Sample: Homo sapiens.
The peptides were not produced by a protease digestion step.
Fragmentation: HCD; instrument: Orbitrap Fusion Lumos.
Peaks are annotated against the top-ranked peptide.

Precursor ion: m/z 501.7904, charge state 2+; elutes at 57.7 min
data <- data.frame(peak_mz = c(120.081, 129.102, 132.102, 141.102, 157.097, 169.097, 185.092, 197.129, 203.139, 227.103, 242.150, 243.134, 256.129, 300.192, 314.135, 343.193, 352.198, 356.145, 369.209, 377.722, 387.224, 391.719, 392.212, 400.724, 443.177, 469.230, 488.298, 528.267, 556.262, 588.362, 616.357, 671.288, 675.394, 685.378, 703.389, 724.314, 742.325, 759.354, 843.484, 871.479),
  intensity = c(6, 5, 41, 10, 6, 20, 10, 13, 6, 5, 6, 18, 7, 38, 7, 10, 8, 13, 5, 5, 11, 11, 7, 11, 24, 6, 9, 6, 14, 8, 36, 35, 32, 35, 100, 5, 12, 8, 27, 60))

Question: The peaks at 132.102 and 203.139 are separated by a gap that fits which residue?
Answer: The spacing of 71.037 matches alanine (A), whose residue mass is 71.037.

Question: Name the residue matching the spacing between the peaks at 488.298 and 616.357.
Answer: Peak-to-peak difference 128.059; matches glutamine (Q), residue mass 128.059.

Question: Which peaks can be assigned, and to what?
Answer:
- Imm-F, 120.081
- y1+, 132.102
- int. PA-CO, 141.102
- int. PA, 169.097
- y2+, 203.139
- int. LQ, 242.150
- int. SPA, 256.129
- y3+, 300.192
- b6-H2O++, 343.193
- b6++, 352.198
- y4-H2O+, 369.209
- y4+, 387.224
- b7-H2O++, 391.719
- b7-NH3++, 392.212
- b7++, 400.724
- b4+, 488.298
- a5+, 588.362
- b5+, 616.357
- a6+, 675.394
- b6-H2O+, 685.378
- b6+, 703.389
- a8+, 843.484
- b8+, 871.479

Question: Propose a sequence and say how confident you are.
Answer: FRALQSPAL
Reliability: confident, 99%
Probably co-isolated: SPEEIDAQL, charge 2, m/z 501.24; its peaks: b2+ 185.092, b3+ 314.135, b4+ 443.177, b5+ 556.262, b6+ 671.288, b7+ 742.325